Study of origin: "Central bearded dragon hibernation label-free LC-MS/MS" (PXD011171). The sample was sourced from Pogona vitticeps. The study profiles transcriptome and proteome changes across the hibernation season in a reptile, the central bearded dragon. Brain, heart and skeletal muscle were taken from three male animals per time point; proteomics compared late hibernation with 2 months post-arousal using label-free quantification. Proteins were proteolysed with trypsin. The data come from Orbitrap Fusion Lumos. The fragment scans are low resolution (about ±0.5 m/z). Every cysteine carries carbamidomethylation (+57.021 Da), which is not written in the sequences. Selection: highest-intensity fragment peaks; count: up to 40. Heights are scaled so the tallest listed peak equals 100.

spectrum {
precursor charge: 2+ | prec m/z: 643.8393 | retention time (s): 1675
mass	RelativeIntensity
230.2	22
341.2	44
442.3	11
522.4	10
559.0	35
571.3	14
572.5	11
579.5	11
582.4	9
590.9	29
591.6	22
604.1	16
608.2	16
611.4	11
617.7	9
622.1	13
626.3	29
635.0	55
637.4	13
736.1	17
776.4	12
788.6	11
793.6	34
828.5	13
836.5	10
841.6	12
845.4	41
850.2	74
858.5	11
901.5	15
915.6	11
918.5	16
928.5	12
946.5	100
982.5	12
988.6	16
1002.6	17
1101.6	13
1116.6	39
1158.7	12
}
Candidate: AVNSSTRETPPK (secure, 99%)
Modified residues: none
Mass error: +1.1 ppm
Share of listed intensity explained: 47%
Bonds covered: 8 of 11
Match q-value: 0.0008
Protein match: Heterochromatin protein 1-binding protein 3 (HP1BP3, A0ABM5EK29)
Protein positions: 41-52
Organism: Pogona vitticeps
Fragment annotation: 341.2 (y3), 442.3 (y4), 522.4 (b10^2), 559.0 (y10^2), 571.3 (y5), 635.0 (precursor-18^2), 828.5 (y7), 845.4 (b8), 915.6 (y8), 918.5 (a9), 928.5 (b9-18), 946.5 (b9), 1002.6 (y9), 1116.6 (y10)